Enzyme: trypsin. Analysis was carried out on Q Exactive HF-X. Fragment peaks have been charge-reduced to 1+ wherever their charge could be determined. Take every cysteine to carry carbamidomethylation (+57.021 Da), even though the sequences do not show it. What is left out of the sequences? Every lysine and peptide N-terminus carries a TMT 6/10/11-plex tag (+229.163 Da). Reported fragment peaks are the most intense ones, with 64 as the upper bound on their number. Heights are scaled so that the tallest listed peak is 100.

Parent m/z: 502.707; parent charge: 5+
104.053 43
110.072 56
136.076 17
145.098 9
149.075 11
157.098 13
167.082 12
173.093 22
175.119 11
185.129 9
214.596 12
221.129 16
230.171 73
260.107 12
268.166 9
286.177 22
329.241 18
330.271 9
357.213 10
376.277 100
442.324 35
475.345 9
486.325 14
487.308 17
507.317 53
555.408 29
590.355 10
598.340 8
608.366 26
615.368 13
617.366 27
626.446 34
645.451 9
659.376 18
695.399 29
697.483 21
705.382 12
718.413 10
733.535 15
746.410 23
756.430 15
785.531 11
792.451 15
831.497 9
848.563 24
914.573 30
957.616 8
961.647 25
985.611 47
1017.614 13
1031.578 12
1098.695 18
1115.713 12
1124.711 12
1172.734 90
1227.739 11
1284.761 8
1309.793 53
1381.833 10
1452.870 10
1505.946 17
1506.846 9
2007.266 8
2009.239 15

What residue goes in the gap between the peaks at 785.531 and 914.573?
Taking the difference yields 129.042, in agreement with glutamate (E), residue mass 129.043.

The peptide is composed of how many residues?
It contains 14 residues.

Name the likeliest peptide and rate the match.
1. TPKEAIEGTYIDKK - 99%

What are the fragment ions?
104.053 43 unknown
110.072 56 unknown
136.076 17 imm(Y)
145.098 9 unknown
149.075 11 unknown
157.098 13 unknown
167.082 12 unknown
173.093 22 unknown
175.119 11 unknown
185.129 9 unknown
214.596 12 unknown
221.129 16 unknown
230.171 73 cleaved tag
260.107 12 unknown
268.166 9 unknown
286.177 22 unknown
329.241 18 unknown
330.271 9 unknown
357.213 10 unknown
376.277 100 y1
442.324 35 unknown
475.345 9 unknown
486.325 14 unknown
487.308 17 unknown
507.317 53 unknown
555.408 29 unknown
590.355 10 unknown
598.340 8 unknown
608.366 26 unknown
615.368 13 unknown
617.366 27 unknown
626.446 34 unknown
645.451 9 unknown
659.376 18 unknown
695.399 29 unknown
697.483 21 unknown
705.382 12 unknown
718.413 10 unknown
733.535 15 y2
746.410 23 unknown
756.430 15 unknown
785.531 11 b3
792.451 15 unknown
831.497 9 unknown
848.563 24 y3
914.573 30 b4
957.616 8 a5
961.647 25 y4
985.611 47 b5
1017.614 13 unknown
1031.578 12 unknown
1098.695 18 b6
1115.713 12 unknown
1124.711 12 y5
1172.734 90 unknown
1227.739 11 b7
1284.761 8 b8
1309.793 53 unknown
1381.833 10 unknown
1452.870 10 unknown
1505.946 17 unknown
1506.846 9 unknown
2007.266 8 unknown
2009.239 15 unknown

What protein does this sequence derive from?
Small ribosomal subunit protein uS17 (RPS11, P62280), residues 46 to 59.

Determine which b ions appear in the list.
b3, b4, b5, b6, b7 and b8.

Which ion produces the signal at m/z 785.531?
The ion at m/z 785.531 is b3, corresponding to the first 3 residues (TPK), charge 1+.